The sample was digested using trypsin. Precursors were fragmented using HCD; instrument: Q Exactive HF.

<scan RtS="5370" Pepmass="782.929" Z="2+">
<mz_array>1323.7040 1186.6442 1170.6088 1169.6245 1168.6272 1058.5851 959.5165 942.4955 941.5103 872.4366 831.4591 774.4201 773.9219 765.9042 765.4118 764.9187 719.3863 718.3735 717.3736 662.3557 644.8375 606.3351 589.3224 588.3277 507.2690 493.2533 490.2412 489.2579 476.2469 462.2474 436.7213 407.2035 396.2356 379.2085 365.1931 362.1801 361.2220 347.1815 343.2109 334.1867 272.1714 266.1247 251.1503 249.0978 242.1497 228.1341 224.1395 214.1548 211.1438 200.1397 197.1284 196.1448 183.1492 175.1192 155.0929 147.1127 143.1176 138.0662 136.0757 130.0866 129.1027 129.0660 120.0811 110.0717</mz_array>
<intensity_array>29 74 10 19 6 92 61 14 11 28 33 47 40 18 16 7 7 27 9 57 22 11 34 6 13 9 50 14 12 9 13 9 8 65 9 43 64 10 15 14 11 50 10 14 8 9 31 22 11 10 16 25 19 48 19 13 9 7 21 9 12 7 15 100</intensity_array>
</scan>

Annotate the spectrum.
175.12: y1 | 361.22: y3 | 476.25: y4 | 718.37: y6 | 831.46: y7 | 959.52: y8 | 1058.59: y9 | 1186.64: y10 | 1323.70: y11 | 662.36: y11++ | 242.15: b2 | 379.21: b3 | 507.27: b4 | 606.34: b5 | 343.21: y3-H2O | 941.51: y8-H2O | 942.50: y8-NH3 | 1168.63: y10-H2O | 1169.62: y10-NH3 | 224.14: b2-H2O | 362.18: b3-NH3 | 489.26: b4-H2O | 490.24: b4-NH3 | 588.33: b5-H2O | 717.37: b6-NH3 | 214.15: a2 | 773.92: precursor-H2O++ | 774.42: precursor-NH3++ | 200.14: int QV-CO | 228.13: int QV | 251.15: int LH | 266.12: int HQ | 365.19: int HQV | 493.25: int HQVQ | 110.07: immonium H

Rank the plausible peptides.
{"QLHQVQLELDSVR": 0.99}

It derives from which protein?
Paramyosin (unc-15, P10567, Caenorhabditis elegans), residues 259 to 271.

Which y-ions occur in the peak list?
y1, y3, y4, y6, y7, y8, y9, y10 and y11.

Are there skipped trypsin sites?
None were missed.

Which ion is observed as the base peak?
m/z 110.0717 is identified as immonium H, representing the immonium ion of histidine.